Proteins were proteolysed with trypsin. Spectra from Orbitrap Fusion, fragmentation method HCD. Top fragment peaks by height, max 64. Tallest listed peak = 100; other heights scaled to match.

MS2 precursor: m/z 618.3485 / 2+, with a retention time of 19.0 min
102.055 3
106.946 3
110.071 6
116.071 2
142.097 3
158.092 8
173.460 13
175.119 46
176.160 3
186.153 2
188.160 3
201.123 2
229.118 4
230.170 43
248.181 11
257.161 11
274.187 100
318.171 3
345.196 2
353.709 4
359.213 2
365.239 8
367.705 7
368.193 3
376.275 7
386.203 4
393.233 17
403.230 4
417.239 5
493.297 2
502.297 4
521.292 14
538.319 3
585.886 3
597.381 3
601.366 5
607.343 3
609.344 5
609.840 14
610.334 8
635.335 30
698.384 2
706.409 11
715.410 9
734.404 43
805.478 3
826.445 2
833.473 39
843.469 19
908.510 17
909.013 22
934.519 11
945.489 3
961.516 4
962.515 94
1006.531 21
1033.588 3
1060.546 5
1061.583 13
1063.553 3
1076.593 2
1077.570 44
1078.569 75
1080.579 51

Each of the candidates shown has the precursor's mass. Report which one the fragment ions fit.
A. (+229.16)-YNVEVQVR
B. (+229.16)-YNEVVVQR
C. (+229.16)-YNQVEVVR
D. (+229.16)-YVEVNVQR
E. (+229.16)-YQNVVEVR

Chosen: E ((+229.16)-YQNVVEVR). The matched b and y ions number 6 for A, 4 for B, 10 for C, 4 for D and 14 for E.

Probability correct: 99%
Peak labels: 102.055 (imm E), 158.092 (y1-NH3), 175.119 (y1), 201.123 (VE-CO internal), 229.118 (VE internal), 230.170 (cleaved tag), 257.161 (y2-NH3), 274.187 (y2), 365.239 (a1), 386.203 (y3-NH3), 393.233 (b1), 403.230 (y3), 493.297 (a2), 502.297 (y4), 521.292 (b2), 601.366 (y5), 607.343 (a3), 609.344 (parent-H2O++), 609.840 (parent-NH3++), 635.335 (b3), 698.384 (y6-NH3), 706.409 (a4), 715.410 (y6), 734.404 (b4), 805.478 (a5), 826.445 (y7-NH3), 833.473 (b5), 843.469 (y7), 934.519 (a6), 945.489 (b6-NH3), 962.515 (b6), 1033.588 (a7), 1061.583 (b7)